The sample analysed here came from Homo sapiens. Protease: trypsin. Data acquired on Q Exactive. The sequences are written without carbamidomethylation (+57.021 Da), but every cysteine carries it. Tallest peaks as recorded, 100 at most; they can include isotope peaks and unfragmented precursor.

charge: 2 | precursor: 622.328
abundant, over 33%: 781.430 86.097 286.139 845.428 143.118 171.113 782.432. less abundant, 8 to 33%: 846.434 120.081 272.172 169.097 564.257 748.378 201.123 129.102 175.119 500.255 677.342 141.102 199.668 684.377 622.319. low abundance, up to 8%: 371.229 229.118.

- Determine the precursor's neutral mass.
  Using (m/z − 1.00728) × 2, the mass is 1242.641 Da.

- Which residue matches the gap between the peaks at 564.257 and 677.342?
  The match is leucine or isoleucine (L/I): gap 113.085, residue mass 113.084.

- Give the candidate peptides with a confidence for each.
  GLDLPALNM[Oxidation]QR (confident)

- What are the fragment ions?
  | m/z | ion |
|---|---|
| 86.10 | imm(L/I) |
| 141.10 | internal PA-CO |
| 143.12 | a2 |
| 169.10 | internal PA |
| 171.11 | b2 |
| 175.12 | y1 |
| 201.12 | internal LD-CO |
| 229.12 | internal LD |
| 286.14 | b3 |
| 500.26 | y4-CH4SO |
| 564.26 | y4 |
| 677.34 | y5 |
| 684.38 | y6-CH4SO |
| 748.38 | y6 |
| 781.43 | y7-CH4SO |
| 782.43 | y7-CH4SO isotope |
| 845.43 | y7 |
| 846.43 | y7 isotope |

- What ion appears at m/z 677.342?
  The annotation at m/z 677.342 is y5, which stands for the last 5 residues (LNMQR), charge 1+.

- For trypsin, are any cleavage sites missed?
  No site was missed.